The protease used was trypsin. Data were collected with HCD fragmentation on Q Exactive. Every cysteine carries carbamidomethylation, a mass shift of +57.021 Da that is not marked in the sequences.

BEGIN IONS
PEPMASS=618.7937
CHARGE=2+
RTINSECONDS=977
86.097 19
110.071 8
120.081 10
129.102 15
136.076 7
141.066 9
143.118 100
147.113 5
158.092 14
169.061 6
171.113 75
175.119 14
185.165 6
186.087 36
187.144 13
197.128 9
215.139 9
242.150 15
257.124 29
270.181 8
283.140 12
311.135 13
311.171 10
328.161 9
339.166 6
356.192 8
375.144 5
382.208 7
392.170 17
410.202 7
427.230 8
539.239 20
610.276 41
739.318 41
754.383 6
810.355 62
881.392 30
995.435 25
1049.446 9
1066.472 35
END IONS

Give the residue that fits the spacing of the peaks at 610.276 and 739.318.
Peak-to-peak difference 129.042; matches glutamate (E), residue mass 129.043.

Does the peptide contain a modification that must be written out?
No reportable modification.

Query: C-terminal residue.
It is arginine (R).

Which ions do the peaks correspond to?
  175.119 y1+ +R
  392.170 y3+ +GC
  539.239 y4+ +F
  610.276 y5+ +A
  739.318 y6+ +E
  810.355 y7+ +A
  881.392 y8+ +A
  995.435 y9+ +N
  1066.472 y10+ +A
  171.113 b2+ +AV
  242.150 b3+ +A
  356.192 b4+ +N
  427.230 b5+ +A
  158.092 y1-NH3+
  375.144 y3-NH3+
  1049.446 y10-NH3+
  339.166 b4-NH3+
  410.202 b5-NH3+
  143.118 a2+
  186.087 AN internal
  257.124 ANA internal
  328.161 ANAA internal
  120.081 Imm-F

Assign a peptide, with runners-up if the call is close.
AVANAAEAFGCR 99%

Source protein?
D-isomer specific 2-hydroxyacid dehydrogenase NAD-binding protein (Cthe_0276, A3DC36, Acetivibrio thermocellus), residues 161 to 172.